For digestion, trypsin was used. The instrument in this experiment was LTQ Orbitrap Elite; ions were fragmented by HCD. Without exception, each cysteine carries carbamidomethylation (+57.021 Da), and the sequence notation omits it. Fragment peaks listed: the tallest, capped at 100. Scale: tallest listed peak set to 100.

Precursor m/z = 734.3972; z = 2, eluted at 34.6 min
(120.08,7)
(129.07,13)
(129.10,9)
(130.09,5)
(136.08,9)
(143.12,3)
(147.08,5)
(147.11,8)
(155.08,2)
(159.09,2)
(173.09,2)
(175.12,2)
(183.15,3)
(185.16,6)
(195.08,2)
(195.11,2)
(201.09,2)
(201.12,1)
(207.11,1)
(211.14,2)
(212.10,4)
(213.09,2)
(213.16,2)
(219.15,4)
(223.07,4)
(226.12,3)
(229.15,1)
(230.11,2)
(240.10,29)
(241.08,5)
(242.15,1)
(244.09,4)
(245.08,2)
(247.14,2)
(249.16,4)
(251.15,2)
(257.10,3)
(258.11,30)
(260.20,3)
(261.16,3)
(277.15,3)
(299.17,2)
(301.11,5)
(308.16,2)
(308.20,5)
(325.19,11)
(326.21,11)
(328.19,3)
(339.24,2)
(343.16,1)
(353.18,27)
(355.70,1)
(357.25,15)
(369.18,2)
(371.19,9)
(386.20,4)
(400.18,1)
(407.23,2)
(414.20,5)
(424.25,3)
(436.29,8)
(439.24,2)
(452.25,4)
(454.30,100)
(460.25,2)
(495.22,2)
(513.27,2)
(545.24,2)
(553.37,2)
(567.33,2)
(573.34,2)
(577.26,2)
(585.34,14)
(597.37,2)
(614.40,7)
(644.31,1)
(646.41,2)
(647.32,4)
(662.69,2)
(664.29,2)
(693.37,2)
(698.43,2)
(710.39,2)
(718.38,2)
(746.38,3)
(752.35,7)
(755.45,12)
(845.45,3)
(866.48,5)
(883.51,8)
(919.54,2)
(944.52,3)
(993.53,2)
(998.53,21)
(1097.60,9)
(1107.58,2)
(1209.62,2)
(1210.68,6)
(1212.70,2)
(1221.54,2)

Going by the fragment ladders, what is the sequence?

The precursor appears at m/z 734.3972 with charge 2+; its neutral mass is 1466.780 Da.

y series, C-terminal residue first, counted from water plus a proton (19.018):
y1 147.11: +128.09 = K
y2 260.20: +113.09 = L/I
y3 357.25: +97.05 = P
y4 454.30: +97.05 = P
y5 585.34: +131.04 = M
y6 698.43: +113.09 = L/I
y7 755.45: +57.02 = G
y8 883.51: +128.06 = Q
y9 998.53: +115.02 = D
y10 1097.60: +99.07 = V
y11 1210.68: +113.08 = L/I
Mass difference, last y ion to MH+: 257.11 = tentatively A + W, or E + Q, order unknown

b-ion series, N-terminus onward, starting at 1.007 (a proton):
b2 258.11: +257.10 = tentatively A + W, or C(+57.02) + P, or E + Q, order unknown
b3 371.19: +113.08 = L/I

Putting the steps together: (257.10 Da)LVDQGLMPPLK. This is not a full sequence. Leu and Ile weigh the same, so both are written L.

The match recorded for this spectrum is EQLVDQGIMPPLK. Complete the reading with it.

The gap of 257.10 is EQ, calculated 257.101.
The peptide's calculated mass is 1466.780 Da.

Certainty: high
Annotated peaks: 454.30 = y4, 258.11 = b2, 240.10 = b2-H2O, 353.18 = b3-H2O, 998.53 = y9, 357.25 = y3, 585.34 = y5, 755.45 = y7, 1097.60 = y10, 371.19 = b3, 129.10 = y1-H2O, 147.11 = y1, 883.51 = y8, 436.29 = y4-H2O, 752.35 = b7-H2O, 1210.68 = y11, 185.16 = internal LV-CO, 866.48 = y8-NH3, 308.20 = internal PPL, 301.11 = internal DQG, 241.08 = b2-NH3, 414.20 = internal DQGI, 130.09 = y1-NH3, 452.25 = b4-H2O, 244.09 = internal DQ, 183.15 = internal PL-CO, 260.20 = y2, 328.19 = internal LVD, 213.16 = internal LV, 211.14 = internal PL, 339.24 = y3-H2O, 299.17 = internal QGI, 195.11 = internal PP, 230.11 = a2, 698.43 = y6, 400.18 = internal VDQG, 343.16 = internal VDQ, 242.15 = internal QL